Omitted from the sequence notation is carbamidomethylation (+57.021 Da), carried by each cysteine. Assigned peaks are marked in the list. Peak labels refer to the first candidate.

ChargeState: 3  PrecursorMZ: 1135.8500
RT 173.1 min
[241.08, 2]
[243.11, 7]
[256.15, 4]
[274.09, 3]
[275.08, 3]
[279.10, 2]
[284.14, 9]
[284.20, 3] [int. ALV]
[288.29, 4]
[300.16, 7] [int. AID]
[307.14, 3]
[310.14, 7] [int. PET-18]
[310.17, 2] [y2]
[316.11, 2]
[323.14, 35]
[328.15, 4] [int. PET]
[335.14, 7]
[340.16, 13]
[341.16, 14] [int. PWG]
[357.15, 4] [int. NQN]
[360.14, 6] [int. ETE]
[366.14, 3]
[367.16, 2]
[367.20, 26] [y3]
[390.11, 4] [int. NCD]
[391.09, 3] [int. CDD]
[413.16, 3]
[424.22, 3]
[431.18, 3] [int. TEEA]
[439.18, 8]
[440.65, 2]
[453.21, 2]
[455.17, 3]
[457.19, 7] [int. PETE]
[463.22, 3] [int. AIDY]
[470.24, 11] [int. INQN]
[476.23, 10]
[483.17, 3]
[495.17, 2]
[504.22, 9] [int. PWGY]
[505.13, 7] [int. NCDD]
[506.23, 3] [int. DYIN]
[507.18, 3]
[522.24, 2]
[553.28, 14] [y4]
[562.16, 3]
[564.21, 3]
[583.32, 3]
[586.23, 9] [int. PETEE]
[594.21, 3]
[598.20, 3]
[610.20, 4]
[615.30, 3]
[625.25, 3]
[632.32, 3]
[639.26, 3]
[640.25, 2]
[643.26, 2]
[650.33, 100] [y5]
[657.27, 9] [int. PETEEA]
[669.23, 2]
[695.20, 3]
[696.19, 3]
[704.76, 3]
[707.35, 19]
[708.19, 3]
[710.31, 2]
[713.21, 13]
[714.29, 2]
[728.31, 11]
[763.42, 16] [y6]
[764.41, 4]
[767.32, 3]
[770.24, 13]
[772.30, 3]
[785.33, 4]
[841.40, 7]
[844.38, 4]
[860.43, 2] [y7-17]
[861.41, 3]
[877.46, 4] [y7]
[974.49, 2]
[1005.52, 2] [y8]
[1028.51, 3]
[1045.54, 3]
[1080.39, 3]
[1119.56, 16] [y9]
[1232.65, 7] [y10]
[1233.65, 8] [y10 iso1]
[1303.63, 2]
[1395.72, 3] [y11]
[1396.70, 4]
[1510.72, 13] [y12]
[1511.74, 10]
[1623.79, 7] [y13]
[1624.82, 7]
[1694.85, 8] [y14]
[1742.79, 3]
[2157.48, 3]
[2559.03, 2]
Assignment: (ac)-QPNCDDPETEEAALVAIDYINQNLPWGYK, probability 0.90
Modified residues: acetylation on the N-terminus | Molecular formula: C150H221N37O52S | Monoisotopic mass: 3404.5507 Da | Matched intensity: 51% | Bonds covered: 13 of 28 | Source protein: Alpha-2-HS-glycoprotein (AHSG, P02765) | Taxon: Homo sapiens | Observed mass: 3404.528 Da | Order not shown by the fragments: Q1-V15, Y28-K29

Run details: Organism(s): Homo sapiens. Recorded for this sample: material: lymph node metastasis tissue; clinical group: metastatic melanoma; extract: unfractionated tryptic digest of tissue lysate; method: nano-LC C18, Q Exactive top10 DDA. Protease used: trypsin. Fragment ions were generated by HCD.